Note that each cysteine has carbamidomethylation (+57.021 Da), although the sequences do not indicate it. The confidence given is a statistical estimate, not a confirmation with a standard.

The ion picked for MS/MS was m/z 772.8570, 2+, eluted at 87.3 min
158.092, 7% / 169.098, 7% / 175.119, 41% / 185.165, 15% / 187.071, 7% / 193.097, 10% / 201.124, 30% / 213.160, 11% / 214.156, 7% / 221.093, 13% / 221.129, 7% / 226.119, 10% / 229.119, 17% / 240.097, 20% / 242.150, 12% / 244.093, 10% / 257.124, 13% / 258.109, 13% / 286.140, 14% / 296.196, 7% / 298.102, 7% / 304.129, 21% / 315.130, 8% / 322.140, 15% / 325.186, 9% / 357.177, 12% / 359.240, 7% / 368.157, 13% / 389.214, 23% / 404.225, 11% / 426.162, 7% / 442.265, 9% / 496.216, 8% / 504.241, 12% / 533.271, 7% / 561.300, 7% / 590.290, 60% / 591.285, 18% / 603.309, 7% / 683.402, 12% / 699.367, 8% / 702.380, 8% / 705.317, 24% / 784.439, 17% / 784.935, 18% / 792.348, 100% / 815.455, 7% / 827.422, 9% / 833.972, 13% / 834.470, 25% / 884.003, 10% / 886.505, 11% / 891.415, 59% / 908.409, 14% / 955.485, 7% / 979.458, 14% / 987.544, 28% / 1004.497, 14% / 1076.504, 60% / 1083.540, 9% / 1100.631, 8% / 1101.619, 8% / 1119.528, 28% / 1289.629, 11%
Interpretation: GYTFPATMDSDALR, probability 99%
Mods: none; Calculated mass: 1543.6977 Da; Matched intensity: 20%; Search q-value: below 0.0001; Precursor neutral mass: 1543.699 Da
Ions assigned: y10+ = 1076.504, y1+ = 175.119, b3-H2O+ = 304.129, b3+ = 322.140, y8+ = 908.409, y9+ = 979.458, b2+ = 221.093, a2+ = 193.097, y1-NH3+ = 158.092, y5+ = 561.300, y3+ = 359.240
Probably mixed in: LSLQEQQQAGIDIVSDGEQTR, charge 3, m/z 772.39; its peaks: b2+ = 201.124, y3+ = 404.225, b4+ = 442.265, y4+ = 533.271, y5+ = 590.290, b6+ = 699.367, y6+ = 705.317, y7+ = 792.348, b7+ = 827.422, y8+ = 891.415, b8+ = 955.485, y9+ = 1004.497, b10+ = 1083.540, y10+ = 1119.528, y12+ = 1289.629

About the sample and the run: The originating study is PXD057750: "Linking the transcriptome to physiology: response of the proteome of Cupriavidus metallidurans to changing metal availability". The specimen is from Cupriavidus metallidurans CH34. Sample conditions: medium: Tris-buffered mineral salt medium with sodium gluconate. Enzyme used for proteolysis: trypsin. Precursors were fragmented using HCD; instrument: Orbitrap Exploris 480.